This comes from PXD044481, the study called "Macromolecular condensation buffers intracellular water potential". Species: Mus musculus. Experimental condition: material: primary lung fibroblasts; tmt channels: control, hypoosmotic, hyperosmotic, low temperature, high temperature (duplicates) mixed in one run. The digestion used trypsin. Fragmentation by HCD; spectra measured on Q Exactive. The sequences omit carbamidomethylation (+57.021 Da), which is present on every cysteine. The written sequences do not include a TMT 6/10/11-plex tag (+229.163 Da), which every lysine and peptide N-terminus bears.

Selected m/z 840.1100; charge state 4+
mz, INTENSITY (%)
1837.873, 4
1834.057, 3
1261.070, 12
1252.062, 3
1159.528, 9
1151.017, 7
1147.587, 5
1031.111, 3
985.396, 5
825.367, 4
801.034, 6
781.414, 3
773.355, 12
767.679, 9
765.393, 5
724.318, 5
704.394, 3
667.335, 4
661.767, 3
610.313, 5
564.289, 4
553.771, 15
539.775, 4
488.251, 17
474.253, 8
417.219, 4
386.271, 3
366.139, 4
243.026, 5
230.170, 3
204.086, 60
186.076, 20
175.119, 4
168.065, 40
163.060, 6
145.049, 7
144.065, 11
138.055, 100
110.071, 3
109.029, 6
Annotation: {"Imm-H": 110.071, "HexNAc fragment oxonium": 138.055, "HexNAc fragment oxonium": 144.065, "HexNAc-2H2O oxonium": 168.065, "y1": 175.119, "HexNAc-H2O oxonium": 186.076, "HexNAc oxonium": 204.086, "cleaved tag": 230.170, "HexHexNAc oxonium": 366.139, "b1": 386.271, "y4": 417.219, "b6^2+": 488.251, "b7^2+": 553.771, "y5": 564.289, "b8^2+": 610.313, "b9^2+": 667.335, "y6": 724.318, "Y0^3+": 773.355, "b4": 781.414, "y7": 825.367, "y8": 985.396, "Y0^2+": 1159.528, "Y1^2+": 1261.070}
Peptide call: RHEEGHMLNCTCFGQGR plus an N-glycan near 1038 Da; its composition is open, taking the precursor as the M+1 isotope peak
Est. probability: 0.90
Observed mass: 3356.411 Da